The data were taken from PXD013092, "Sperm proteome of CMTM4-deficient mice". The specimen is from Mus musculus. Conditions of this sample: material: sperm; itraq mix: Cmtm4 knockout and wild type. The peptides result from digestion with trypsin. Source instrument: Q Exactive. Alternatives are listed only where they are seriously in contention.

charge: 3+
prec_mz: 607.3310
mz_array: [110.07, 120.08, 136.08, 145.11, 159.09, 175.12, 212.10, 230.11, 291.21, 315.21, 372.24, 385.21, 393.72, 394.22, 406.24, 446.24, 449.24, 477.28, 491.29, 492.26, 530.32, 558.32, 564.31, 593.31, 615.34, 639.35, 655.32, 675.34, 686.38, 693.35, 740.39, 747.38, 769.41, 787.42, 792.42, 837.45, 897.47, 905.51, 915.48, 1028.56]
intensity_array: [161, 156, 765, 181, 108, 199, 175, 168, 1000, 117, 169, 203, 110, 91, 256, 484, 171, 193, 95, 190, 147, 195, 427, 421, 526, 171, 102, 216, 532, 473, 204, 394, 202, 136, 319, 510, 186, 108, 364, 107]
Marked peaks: intact tag at 145.11, immonium W at 159.09, int(TQ-H2O) at 212.10, int(TQ) at 230.11, y1 at 291.21, b2 at 315.21, b3 at 372.24, y2 at 406.24, y3 at 477.28, a4 at 530.32, b4 at 558.32, y4 at 564.31, b5 at 615.34, y5-H2O at 675.34, b6 at 686.38, y5 at 693.35, b7-H2O at 769.41, b7 at 787.42, y6 at 792.42, b8-H2O at 897.47, y7 at 905.51, b8 at 915.48, b9 at 1028.56
Sequence: (itraq4)-AVGWGATQLVESADK(itraq4) (99%)
Mods: an iTRAQ 4-plex tag on the N-terminus and an iTRAQ 4-plex tag on K15 | Monoisotopic mass: 1818.9719 Da | Intensity explained: 59% | Cleavages seen: 13 of 14 | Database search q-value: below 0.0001 | Species: Mus musculus | Observed mass: 1818.971 Da | Residues the ladder does not order: A1-V2